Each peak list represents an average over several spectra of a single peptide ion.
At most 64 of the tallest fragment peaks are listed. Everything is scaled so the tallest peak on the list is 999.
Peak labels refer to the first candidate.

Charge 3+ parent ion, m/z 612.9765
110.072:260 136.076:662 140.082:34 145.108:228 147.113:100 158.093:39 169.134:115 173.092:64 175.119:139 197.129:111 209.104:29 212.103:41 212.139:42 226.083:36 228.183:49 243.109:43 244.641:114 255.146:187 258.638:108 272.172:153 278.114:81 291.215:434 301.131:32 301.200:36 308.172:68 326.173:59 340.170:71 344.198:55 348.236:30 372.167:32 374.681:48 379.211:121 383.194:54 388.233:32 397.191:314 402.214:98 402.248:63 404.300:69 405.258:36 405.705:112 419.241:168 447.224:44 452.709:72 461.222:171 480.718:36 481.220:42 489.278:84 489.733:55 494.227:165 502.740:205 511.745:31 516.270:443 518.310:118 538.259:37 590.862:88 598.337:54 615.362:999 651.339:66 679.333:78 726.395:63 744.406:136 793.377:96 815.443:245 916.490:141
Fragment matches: 110.072 = H immonium, 136.076 = Y immonium, 145.108 = whole tag, 158.093 = y1-NH3, 169.134 = int(PV-CO), 173.092 = int(TA), 175.119 = y1, 197.129 = int(PV), 209.104 = int(AH), 243.109 = int(NQ), 255.146 = y2-NH3, 258.638 = b3++, 272.172 = y2, 278.114 = int(YN), 301.131 = int(HY), 308.172 = b1, 326.173 = int(EPV), 340.170 = b4++, 344.198 = int(PVF), 372.167 = int(AHY), 379.211 = b2, 397.191 = b5++, 402.214 = y3-NH3, 419.241 = y3, 452.709 = b6-NH3++, 461.222 = b6++, 502.740 = b7-H2O++, 511.745 = b7++, 516.270 = b3, 518.310 = y4, 538.259 = b8-H2O++, 598.337 = y5-NH3, 615.362 = y5, 651.339 = a4, 679.333 = b4, 726.395 = y6-H2O, 744.406 = y6, 793.377 = b5, 815.443 = y7, 916.490 = y8
Putative IDs:
- [+144.1021]-YAHYNQTAEPVFPR	99%
Theoretical neutral mass: 1835.9077 Da
Share of listed intensity explained: 77%
Cleavages seen: 13 of 13
Order not shown by the fragments: none

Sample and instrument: This sample is of Plasmodium falciparum origin. Fragmentation technique: HCD.